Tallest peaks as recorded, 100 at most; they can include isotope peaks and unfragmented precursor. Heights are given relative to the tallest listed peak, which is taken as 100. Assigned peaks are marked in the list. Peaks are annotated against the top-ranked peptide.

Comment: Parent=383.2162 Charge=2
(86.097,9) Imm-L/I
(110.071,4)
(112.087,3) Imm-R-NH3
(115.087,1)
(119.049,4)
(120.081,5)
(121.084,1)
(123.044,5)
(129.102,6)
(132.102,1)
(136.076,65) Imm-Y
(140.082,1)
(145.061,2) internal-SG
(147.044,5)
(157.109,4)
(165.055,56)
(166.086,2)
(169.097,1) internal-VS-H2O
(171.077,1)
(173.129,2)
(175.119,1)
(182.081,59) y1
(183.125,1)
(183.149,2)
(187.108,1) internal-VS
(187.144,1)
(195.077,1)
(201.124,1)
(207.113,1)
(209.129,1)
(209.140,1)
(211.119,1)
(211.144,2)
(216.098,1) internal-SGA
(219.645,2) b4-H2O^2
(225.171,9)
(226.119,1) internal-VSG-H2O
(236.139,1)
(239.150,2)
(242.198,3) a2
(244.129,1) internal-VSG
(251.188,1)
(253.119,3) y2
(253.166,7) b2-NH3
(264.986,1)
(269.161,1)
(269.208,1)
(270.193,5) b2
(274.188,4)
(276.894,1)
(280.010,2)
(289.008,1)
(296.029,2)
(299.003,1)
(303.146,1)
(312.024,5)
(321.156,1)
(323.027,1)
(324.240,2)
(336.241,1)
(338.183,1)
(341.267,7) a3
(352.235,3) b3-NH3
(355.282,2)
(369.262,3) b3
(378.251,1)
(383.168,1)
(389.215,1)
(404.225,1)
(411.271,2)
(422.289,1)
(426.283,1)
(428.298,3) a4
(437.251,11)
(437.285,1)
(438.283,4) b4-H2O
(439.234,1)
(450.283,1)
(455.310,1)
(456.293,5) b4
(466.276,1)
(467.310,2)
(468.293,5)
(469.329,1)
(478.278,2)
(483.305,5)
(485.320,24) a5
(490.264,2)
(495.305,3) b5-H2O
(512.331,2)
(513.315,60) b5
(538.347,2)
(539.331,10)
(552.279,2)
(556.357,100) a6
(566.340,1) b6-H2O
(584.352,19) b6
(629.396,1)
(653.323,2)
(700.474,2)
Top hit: RLVSGAY (prob. 99%)
Formula: C34H56N10O10
Error: -0.3 ppm
Intensity explained: 66%
Cleavage: one end was not made by the enzyme
Order taken from the database: R1-L2

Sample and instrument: Material from Caenorhabditis elegans was analysed. Sample details: strain: syp-4::ha(ie29); gfp::cosa-1(meIs8); genotype: HA-tagged SYP-4, GFP-tagged COSA-1; material: meiotic nuclei from germline; time: young adult (48 hours after L1); medium: peptone-enriched nematode growth medium with E. coli OP50; treatment: bait: anti-HA antibody (SYP-4::HA); extract: anti-HA immunoprecipitation, in-gel digestion. Enzyme used for proteolysis: chymotrypsin.